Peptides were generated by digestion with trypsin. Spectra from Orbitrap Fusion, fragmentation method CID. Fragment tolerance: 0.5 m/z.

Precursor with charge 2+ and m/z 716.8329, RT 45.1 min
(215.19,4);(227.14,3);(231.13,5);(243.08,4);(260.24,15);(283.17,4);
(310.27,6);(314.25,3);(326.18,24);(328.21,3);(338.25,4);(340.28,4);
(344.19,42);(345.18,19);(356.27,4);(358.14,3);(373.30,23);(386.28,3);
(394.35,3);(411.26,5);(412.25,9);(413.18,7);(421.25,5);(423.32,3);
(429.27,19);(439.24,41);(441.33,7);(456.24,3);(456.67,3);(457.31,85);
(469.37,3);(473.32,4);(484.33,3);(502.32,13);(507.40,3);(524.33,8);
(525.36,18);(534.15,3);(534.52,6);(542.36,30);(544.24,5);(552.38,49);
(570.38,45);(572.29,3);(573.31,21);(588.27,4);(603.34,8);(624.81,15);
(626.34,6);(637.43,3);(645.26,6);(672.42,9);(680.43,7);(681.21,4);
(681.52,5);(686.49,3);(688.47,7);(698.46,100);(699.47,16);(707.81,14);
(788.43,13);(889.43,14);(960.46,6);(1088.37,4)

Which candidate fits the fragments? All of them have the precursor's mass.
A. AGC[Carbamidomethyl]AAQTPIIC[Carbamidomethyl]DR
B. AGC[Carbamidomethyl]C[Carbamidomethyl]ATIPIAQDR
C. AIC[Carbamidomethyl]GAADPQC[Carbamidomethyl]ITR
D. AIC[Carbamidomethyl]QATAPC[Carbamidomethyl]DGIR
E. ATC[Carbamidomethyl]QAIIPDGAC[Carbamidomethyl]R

D, peptide AIC[Carbamidomethyl]QATAPC[Carbamidomethyl]DGIR. Ion types: b and y; matched: 1 for A, 3 for B, 8 for C, 11 for D and 5 for E.

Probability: 99%
Ion assignments:
- b(3) or y(3), 345.18
- b(4)-NH3, 456.24
- b(4), 473.32
- b(5), 544.24
- y(5)-NH3, 603.34
- y(11)^2, 624.81
- b(6), 645.26
- y(12)-H2O^2, 672.42
- b(7)-H2O, 698.46
- b(7)-H2O 13C, 699.47
- parent-H2O^2, 707.81
- y(7), 788.43
- y(8), 889.43
- y(9), 960.46
- b(10), 1088.37